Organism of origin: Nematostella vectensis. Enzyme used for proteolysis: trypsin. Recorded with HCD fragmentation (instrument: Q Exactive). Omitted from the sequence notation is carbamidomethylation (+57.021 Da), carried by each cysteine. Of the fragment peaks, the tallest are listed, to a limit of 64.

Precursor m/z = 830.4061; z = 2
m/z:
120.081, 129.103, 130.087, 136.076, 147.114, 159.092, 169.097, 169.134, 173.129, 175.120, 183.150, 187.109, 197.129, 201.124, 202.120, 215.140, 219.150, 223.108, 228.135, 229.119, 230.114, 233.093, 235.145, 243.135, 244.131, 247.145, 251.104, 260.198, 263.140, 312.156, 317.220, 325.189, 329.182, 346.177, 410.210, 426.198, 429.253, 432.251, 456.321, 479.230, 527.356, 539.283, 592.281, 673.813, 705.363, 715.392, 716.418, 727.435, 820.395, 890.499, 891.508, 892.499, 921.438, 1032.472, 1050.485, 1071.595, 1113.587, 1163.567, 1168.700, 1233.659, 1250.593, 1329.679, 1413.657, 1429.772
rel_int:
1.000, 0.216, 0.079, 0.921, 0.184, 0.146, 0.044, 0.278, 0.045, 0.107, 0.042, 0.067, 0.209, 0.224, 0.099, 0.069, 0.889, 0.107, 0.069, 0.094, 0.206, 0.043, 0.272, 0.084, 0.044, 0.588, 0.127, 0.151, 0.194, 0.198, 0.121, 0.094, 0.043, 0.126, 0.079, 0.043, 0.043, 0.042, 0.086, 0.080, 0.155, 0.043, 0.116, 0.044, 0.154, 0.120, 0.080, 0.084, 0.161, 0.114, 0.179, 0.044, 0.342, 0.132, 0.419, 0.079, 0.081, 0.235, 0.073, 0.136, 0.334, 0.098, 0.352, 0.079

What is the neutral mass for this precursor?
That works out to 1658.798 Da: (m/z − 1.00728) × 2.

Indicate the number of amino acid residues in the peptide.
Peptide length = 14 residues.

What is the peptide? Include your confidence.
{"FVYSLETDLCDGLK": "99%"}

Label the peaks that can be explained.
147.11 → y(1) +K
260.20 → y(2) +L
317.22 → y(3) +G
432.25 → y(4) +D
592.28 → y(5) +C
705.36 → y(6) +L
820.40 → y(7) +D
921.44 → y(8) +T
1050.49 → y(9) +E
1163.57 → y(10) +L
1250.59 → y(11) +S
1413.66 → y(12) +Y
247.15 → b(2) +FV
410.21 → b(3) +Y
129.10 → y(1)-H2O
130.09 → y(1)-NH3
1032.47 → y(9)-H2O
479.23 → b(4)-H2O
219.15 → a(2)
173.13 → internal SL-CO
201.12 → internal SL
215.14 → internal LE-CO
223.11 → internal YS-CO
229.12 → internal DL
233.09 → internal YS-H2O
235.15 → internal VY-CO
243.14 → internal LE
251.10 → internal YS
263.14 → internal VY
120.08 → imm F
136.08 → imm Y